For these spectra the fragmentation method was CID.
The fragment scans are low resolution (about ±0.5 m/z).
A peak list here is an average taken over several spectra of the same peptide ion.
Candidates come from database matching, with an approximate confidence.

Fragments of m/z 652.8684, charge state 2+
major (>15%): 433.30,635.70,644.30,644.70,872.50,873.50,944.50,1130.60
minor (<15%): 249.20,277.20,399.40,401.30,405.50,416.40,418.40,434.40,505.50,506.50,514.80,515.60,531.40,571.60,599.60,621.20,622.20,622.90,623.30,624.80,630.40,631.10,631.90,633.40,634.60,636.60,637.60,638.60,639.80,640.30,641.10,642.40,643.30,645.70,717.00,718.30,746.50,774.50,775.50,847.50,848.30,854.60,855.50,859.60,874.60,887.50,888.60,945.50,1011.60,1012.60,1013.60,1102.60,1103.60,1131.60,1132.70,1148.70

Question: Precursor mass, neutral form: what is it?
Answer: Evaluating 2 × (m/z − 1.00728) gives 1303.722 Da.

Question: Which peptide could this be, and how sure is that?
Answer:
1) YIRPLMLGWR | 99%

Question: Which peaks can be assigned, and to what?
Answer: y7 (872.50), y7 iso1 (873.50), b3 (433.30), prec-NH3++ (644.70), b8 (944.50), b9 (1130.60), y8-NH3 (1011.60), b7 (887.50), a2 (249.20), b6 (774.50), y8++ (514.80), b9 iso1 (1131.60), b5 (643.30), a9 (1102.60), b8 iso1 (945.50), y8-NH3 iso1 (1012.60), b7 iso1 (888.60), y7-NH3 (855.50), y4 (531.40), b3 iso1 (434.40), b2 (277.20)

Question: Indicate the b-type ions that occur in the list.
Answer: b2, b3, b5, b6, b7, b8 and b9.

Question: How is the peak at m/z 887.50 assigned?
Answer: Ion b7 is the peak at m/z 887.50: the first 7 residues (YIRPLML), charge 1+.

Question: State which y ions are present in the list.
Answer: y4, y7 and y8.